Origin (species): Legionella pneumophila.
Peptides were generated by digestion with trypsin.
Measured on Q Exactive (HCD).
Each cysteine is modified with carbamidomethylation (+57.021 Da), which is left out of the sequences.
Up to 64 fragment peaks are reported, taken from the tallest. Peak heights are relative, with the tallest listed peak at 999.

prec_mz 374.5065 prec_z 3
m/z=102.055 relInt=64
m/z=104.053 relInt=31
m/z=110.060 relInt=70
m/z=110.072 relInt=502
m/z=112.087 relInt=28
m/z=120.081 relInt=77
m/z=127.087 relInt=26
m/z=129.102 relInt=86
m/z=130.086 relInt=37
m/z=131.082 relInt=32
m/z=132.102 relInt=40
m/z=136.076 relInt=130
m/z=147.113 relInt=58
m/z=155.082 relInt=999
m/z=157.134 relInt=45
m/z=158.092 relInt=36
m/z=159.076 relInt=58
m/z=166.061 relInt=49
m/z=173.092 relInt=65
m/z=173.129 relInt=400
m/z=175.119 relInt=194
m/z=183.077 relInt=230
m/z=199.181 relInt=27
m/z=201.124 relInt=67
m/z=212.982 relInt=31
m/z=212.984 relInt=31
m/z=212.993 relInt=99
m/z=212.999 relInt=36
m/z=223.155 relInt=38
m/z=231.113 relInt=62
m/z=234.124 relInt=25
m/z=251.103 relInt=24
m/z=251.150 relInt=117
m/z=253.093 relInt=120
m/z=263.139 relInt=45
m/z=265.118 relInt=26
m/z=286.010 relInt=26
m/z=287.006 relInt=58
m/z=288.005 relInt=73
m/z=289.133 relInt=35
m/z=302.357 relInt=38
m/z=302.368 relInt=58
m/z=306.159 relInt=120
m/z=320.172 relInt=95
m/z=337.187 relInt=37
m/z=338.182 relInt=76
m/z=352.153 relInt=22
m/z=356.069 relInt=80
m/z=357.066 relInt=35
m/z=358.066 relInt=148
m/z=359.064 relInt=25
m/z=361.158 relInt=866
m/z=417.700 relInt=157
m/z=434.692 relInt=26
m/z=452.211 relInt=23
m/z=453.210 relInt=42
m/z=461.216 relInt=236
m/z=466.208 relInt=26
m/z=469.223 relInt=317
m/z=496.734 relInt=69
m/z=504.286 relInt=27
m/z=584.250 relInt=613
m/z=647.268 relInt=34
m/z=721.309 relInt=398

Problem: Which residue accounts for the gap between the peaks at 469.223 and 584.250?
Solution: The gap amounts to 115.027; the matching residue is aspartate (D) at residue mass 115.027.

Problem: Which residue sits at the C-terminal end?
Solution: Arginine, i.e. R.

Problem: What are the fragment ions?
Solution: 175.12 = y1 +R; 306.16 = y2 +M; 469.22 = y3 +Y; 584.25 = y4 +D; 721.31 = y5 +H; 361.16 = y5²⁺; 417.70 = y6²⁺ +L; 461.22 = y7²⁺ +S; 496.73 = y8²⁺ +A; 158.09 = y1-NH3; 289.13 = y2-NH3; 352.15 = y5-H2O²⁺; 452.21 = y7-H2O²⁺; 183.08 = b2-H2O; 102.06 = a1; 173.09 = a2; 131.08 = AS-CO internal; 159.08 = AS internal; 173.13 = SL-CO internal; 201.12 = SL internal; 223.16 = LH-CO internal; 251.15 = LH internal; 253.09 = HD internal; 320.17 = SLH-H2O internal; 338.18 = SLH internal; 453.21 = SLHD internal; 104.05 = M immonium; 110.07 = H immonium; 112.09 = R-NH3 immonium; 136.08 = Y immonium

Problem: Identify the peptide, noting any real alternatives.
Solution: EASLHDYMR
Confidence: 99%

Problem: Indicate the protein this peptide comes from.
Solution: ATP synthase subunit alpha 2 (atpA2, Q5ZR99), residues 472 to 480.

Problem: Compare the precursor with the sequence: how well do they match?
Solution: Theory gives m/z 374.5063; the error is then +0.5 ppm.